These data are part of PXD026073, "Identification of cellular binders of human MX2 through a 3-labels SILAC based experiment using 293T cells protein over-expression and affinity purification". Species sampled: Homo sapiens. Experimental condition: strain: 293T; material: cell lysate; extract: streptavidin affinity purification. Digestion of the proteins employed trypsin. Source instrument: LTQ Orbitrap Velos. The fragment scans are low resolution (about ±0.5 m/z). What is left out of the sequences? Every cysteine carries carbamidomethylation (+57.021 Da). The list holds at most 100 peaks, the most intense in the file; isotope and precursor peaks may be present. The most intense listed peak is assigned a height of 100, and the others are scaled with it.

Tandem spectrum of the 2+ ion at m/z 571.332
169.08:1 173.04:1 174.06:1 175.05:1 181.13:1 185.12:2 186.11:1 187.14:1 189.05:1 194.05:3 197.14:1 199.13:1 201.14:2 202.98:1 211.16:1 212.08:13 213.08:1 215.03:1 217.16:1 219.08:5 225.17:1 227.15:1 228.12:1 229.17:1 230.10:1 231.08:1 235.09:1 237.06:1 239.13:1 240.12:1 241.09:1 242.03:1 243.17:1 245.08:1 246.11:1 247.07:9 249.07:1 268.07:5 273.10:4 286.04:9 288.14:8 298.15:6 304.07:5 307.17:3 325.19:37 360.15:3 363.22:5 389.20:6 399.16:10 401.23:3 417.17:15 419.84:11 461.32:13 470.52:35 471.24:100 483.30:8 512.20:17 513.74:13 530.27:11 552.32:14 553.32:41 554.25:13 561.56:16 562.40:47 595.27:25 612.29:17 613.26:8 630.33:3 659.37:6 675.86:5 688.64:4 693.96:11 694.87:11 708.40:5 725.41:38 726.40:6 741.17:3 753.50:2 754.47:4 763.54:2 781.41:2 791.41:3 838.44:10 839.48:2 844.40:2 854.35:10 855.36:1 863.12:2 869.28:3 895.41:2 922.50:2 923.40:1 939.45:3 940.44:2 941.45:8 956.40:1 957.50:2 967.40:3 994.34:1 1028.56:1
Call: VPQLSSLELR (fairly high)
Calculated mass: 1140.6503 Da; Matched intensity: 37%; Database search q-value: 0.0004; Source protein: Interferon kappa (IFNK, Q9P0W0); Position in protein: 154-163; Organism: Homo sapiens; Neutral mass: 1140.649 Da
Peak identities:
mz,ion
288.14,y2
307.17,b3-H2O
325.19,b3
399.16,y3-H2O
417.17,y3
512.20,y4-H2O
530.27,y4
562.40,parent-H2O²⁺
595.27,b6-NH3
612.29,b6
613.26,b6 isotope
708.40,b7-NH3
725.41,b7
726.40,b7 isotope
854.35,b8
855.36,b8 isotope
939.45,a9
967.40,b9